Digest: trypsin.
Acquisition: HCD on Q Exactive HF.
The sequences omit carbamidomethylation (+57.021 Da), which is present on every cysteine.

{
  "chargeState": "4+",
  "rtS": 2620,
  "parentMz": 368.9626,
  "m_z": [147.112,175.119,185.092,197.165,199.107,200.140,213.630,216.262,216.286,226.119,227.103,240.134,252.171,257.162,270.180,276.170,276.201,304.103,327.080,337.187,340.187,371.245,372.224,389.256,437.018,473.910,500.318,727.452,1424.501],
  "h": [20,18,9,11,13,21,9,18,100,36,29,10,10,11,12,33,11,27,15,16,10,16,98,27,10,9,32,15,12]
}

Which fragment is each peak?
147.112 is y1; 257.162 is y2-H2O; 276.170 is b2; 340.187 is internal-LPE; 371.245 is b3-H2O; 372.224 is y3; 389.256 is b3; 500.318 is y4; 727.452 is y6

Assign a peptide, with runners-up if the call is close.
#1 FKLPEMNIKPQK	99%